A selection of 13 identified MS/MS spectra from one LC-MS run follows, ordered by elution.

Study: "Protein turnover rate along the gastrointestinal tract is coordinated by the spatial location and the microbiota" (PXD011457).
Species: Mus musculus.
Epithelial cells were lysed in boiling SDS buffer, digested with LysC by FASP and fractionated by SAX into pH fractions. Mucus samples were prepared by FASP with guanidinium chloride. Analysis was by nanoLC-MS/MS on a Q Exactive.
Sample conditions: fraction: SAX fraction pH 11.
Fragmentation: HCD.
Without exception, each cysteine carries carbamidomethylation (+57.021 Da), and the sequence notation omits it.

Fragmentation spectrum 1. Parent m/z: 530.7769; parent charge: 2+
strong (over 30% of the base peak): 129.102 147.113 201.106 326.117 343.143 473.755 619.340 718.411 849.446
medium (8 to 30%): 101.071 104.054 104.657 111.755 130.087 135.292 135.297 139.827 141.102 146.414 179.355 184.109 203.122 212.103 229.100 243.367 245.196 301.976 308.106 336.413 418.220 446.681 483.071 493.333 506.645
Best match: NPMVSKQEK
Match probability: 0.99
Close rivals: -
Annotation:
147.11 y1 +K
619.34 y5
718.41 y6 +V
849.45 y7 +M
473.76 y8^2+ +P
212.10 b2 +NP
343.14 b3 +M
129.10 y1-H2O
130.09 y1-NH3
326.12 b3-NH3
184.11 a2
201.11 internal PM-CO
229.10 internal PM
101.07 imm Q
104.05 imm M

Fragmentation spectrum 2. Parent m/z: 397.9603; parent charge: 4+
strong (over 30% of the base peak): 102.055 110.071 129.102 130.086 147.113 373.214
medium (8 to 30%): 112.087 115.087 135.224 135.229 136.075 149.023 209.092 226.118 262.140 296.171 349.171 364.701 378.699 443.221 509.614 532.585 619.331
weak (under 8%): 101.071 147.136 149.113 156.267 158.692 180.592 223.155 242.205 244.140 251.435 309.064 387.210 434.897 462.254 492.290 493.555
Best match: KDRVHHEPQLSDK
Match probability: 0.90
Close rivals: -
Annotation:
147.11 y1 +K
262.14 y2 +D
349.17 y3 +S
462.25 y4 +L
387.21 b6^2+
129.10 y1-H2O
130.09 y1-NH3
226.12 b2-H2O
619.33 b5-NH3
378.70 b6-NH3^2+
443.22 b7-NH3^2+
101.07 imm Q
102.06 imm E
110.07 imm H
112.09 imm R-NH3

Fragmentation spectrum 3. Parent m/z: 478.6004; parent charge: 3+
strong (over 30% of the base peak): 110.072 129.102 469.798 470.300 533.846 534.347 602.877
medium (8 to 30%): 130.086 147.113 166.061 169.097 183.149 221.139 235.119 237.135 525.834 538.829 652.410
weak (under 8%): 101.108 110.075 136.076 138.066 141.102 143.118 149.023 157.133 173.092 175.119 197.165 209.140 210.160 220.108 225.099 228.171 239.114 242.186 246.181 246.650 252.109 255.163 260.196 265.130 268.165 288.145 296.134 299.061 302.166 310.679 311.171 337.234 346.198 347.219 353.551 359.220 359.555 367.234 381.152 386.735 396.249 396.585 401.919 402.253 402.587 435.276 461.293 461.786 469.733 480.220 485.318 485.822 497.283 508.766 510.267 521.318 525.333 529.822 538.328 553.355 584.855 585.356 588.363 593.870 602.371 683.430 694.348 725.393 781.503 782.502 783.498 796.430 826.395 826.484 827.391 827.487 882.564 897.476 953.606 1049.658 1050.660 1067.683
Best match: KLASHTAVENHVK
Match probability: 0.99
Close rivals: -
Annotation:
147.11 y1 +K
246.18 y2 +V
497.28 y4 +NH
725.39 y6 +VE
796.43 y7 +A
897.48 y8 +T
242.19 b2 +KL
129.10 y1-H2O
130.09 y1-NH3
228.17 y2-H2O
508.77 y9-H2O^2+
310.68 b6-H2O^2+
311.17 b6-NH3^2+
346.20 b7-H2O^2+
101.11 a1
296.13 internal ASH
381.15 internal ENH
480.22 internal VENH
110.07 imm H

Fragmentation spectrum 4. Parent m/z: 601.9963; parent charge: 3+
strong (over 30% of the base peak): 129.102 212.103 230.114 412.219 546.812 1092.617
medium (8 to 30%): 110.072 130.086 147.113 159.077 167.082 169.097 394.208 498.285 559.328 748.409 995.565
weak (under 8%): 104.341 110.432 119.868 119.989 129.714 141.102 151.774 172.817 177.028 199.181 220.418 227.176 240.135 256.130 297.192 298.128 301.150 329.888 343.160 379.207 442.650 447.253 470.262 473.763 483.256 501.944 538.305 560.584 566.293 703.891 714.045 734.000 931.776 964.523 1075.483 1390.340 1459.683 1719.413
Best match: ASAAPAKDPPARTAPGPTK
Match probability: 0.90
Close rivals: -
Annotation:
147.11 y1 +K
995.57 y10
498.29 y10^2+
1092.62 y11 +P
546.81 y11^2+
703.89 y14^2+ +AKD
159.08 b2 +AS
230.11 b3 +A
301.15 b4 +A
129.10 y1-H2O
130.09 y1-NH3
212.10 b3-H2O
141.10 internal AP-CO
169.10 internal AP
240.14 internal AAP
256.13 internal GPT
297.19 internal PAK
412.22 internal PAKD

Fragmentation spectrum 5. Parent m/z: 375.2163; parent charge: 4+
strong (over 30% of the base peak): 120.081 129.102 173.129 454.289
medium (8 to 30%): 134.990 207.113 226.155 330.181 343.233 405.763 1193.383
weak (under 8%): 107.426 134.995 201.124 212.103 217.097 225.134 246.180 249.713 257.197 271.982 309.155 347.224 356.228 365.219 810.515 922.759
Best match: FSLQDPPNKKPKV
Match probability: 0.90
Close rivals: -
Annotation:
246.18 y2 +KV
343.23 y3 +P
810.52 y7
405.76 y7^2+
454.29 y8^2+ +P
217.10 b2-H2O
330.18 b3-H2O
207.11 a2
173.13 internal SL-CO
201.12 internal SL
212.10 internal PN
226.16 internal KP
257.20 internal KK
309.16 internal PPN
120.08 imm F

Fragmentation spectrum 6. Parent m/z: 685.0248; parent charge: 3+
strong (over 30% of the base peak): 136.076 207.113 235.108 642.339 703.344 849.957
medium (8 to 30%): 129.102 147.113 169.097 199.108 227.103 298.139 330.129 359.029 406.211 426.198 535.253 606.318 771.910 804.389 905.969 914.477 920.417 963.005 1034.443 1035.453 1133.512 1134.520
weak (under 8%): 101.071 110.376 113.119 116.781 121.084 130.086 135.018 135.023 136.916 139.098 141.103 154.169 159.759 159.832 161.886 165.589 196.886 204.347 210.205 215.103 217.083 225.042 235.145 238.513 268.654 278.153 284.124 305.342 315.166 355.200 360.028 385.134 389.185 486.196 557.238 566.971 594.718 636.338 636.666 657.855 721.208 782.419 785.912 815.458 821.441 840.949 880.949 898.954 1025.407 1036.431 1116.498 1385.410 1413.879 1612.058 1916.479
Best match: GAPEGVIDRCTHIRVGSTK
Match probability: 0.90
Close rivals: -
Annotation:
147.11 y1 +K
657.86 y11^2+
771.91 y13^2+ +ID
821.44 y14^2+ +V
849.96 y15^2+ +G
914.48 y16^2+ +E
963.01 y17^2+ +P
642.34 y17^3+
129.10 y1-H2O
130.09 y1-NH3
840.95 y15-H2O^2+
905.97 y16-NH3^2+
606.32 b7-H2O
101.07 a2

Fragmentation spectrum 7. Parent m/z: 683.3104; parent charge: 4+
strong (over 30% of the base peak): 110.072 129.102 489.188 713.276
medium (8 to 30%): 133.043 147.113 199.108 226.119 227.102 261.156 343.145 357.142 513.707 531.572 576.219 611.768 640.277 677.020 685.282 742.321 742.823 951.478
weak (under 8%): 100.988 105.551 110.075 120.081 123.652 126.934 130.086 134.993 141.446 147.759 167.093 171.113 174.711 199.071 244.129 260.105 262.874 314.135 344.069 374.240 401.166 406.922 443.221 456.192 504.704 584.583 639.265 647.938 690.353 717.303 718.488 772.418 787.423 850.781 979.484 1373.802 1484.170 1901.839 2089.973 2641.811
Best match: RCGDSHPESPVGFGHMSTTGCVLNK
Match probability: 0.99
Close rivals: -
Annotation:
147.11 y1 +K
261.16 y2 +N
374.24 y3 +L
690.35 y6 +GCV
979.48 y9 +STT
489.19 b4
576.22 b5 +S
713.28 b6 +H
357.14 b6^2+
513.71 b9^2+ +PES
611.77 b11^2+ +PV
640.28 b12^2+ +G
742.32 b14^2+ +FG
584.58 b16^3+ +HM
129.10 y1-H2O
130.09 y1-NH3
244.13 y2-NH3
504.70 b9-H2O^2+
685.28 a6
199.11 internal PE-CO
227.10 internal PE
260.11 internal CV
314.14 internal PES
110.07 imm H
120.08 imm F
133.04 imm C(cam)
742.82 b14^2+ 13C

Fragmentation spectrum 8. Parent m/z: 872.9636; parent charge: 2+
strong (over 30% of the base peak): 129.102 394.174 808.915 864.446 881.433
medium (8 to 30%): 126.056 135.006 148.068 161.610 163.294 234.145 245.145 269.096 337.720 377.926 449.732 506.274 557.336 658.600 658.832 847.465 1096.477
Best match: RRIMPEDIIINCSK
Match probability: 0.90
Close rivals: -
Annotation:
234.15 y2 +SK
394.17 y3 +C
847.47 y7
557.34 b4
449.73 b7^2+ +PED
506.27 b8^2+ +I
129.10 y1-H2O
881.43 b7-NH3
864.45 prec-NH3^2+

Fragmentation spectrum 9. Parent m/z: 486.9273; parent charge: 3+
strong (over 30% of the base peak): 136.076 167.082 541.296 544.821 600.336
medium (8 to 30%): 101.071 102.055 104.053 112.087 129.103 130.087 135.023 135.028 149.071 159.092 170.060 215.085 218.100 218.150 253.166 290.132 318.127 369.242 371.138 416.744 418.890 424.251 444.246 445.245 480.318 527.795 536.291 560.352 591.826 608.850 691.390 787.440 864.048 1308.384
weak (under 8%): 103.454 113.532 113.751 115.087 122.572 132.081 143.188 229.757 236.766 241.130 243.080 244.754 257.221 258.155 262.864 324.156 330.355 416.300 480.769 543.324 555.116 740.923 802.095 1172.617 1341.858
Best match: (pyro)-QMQQIRMSLRGK
Match probability: 0.90
Close rivals: -
Annotation:
560.35 y5
691.39 y6 +M
424.25 y7^2+ +R
544.82 y9^2+ +QI
608.85 y10^2+ +Q
243.08 b2 +(pyro)-QM
371.14 b3 +Q
129.10 y1-H2O
130.09 y1-NH3
543.32 y5-NH3
600.34 y10-NH3^2+
215.09 a2
101.07 imm Q
104.05 imm M
112.09 imm R-NH3

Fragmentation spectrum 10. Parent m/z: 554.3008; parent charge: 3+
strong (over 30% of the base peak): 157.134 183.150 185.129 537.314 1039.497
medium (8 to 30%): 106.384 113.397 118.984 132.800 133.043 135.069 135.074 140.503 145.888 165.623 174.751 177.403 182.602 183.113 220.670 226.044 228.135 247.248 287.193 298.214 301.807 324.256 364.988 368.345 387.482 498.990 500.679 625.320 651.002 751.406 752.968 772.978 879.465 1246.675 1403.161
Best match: AILNPLCQVDYRAK
Match probability: 0.99
Close rivals: -
Annotation:
537.31 y4
751.41 y6 +VD
879.47 y7 +Q
1039.50 y8 +C
625.32 y10^2+ +PL
185.13 b2 +AI
298.21 b3 +L
157.13 a2
228.14 internal LN
133.04 imm C(cam)

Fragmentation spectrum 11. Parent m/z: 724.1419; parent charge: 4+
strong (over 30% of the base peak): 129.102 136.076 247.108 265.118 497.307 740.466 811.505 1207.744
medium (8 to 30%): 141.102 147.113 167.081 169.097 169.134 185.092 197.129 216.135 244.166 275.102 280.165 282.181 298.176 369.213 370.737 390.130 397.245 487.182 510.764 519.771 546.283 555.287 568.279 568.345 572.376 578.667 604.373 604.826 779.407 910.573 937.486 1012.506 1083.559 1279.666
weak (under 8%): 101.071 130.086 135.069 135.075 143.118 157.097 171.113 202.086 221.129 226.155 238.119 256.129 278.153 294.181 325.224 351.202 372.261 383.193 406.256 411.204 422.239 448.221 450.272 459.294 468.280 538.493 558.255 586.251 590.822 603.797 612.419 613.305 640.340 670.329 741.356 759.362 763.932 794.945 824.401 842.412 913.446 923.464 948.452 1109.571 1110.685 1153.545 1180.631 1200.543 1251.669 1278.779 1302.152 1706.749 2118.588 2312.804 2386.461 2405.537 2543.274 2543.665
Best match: EYDPVAARQGQETAVAPSLVAPALSKPK
Match probability: 0.90
Close rivals: -
Annotation:
147.11 y1 +K
244.17 y2 +P
372.26 y3 +K
459.29 y4 +S
572.38 y5 +L
740.47 y7 +PA
370.74 y7^2+
811.51 y8 +A
406.26 y8^2+
910.57 y9 +V
1110.69 y11 +SL
1207.74 y12 +P
604.37 y12^2+
1278.78 y13 +A
129.10 y1-H2O
130.09 y1-NH3
226.16 y2-H2O
275.10 b2-H2O
390.13 b3-H2O
487.18 b4-H2O
586.25 b5-H2O
265.12 a2
238.12 internal APS-H2O
256.13 internal APS
280.17 internal PSL-H2O
282.18 internal PAL
298.18 internal PSL
369.21 internal APSL
383.19 internal DPVA
397.25 internal PSLV
468.28 internal PSLVA
497.31 internal PALSK
101.07 imm Q
136.08 imm Y

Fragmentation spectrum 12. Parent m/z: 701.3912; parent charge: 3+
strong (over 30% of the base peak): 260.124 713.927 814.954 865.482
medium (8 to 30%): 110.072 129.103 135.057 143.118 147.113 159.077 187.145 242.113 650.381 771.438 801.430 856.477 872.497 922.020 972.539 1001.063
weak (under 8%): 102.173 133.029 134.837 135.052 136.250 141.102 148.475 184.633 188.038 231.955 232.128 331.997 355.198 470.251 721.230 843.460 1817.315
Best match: TGTLTSDSLVVRGVAGLRDGK
Match probability: 0.90
Close rivals: -
Annotation:
147.11 y1 +K
872.50 y9
713.93 y14^2+
771.44 y15^2+ +D
814.95 y16^2+ +S
865.48 y17^2+ +T
922.02 y18^2+ +L
972.54 y19^2+ +T
1001.06 y20^2+ +G
159.08 b2 +TG
260.12 b3 +T
129.10 y1-H2O
856.48 y17-H2O^2+
242.11 b3-H2O
355.20 b4-H2O
232.13 a3

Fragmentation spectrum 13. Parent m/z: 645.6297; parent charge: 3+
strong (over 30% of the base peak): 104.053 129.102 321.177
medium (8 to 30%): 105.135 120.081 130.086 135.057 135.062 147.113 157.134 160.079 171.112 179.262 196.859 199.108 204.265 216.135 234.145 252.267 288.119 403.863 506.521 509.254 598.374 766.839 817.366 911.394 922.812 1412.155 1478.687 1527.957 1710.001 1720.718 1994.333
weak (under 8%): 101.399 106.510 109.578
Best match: LGMTDAFGGRADFSGMSSK
Match probability: 0.90
Close rivals: -
Annotation:
147.11 y1 +K
234.15 y2 +S
321.18 y3 +S
766.84 y15^2+
817.37 y16^2+ +T
911.39 y18^2+ +GM
171.11 b2 +LG
129.10 y1-H2O
130.09 y1-NH3
216.14 y2-H2O
288.12 internal TDA
104.05 imm M
120.08 imm F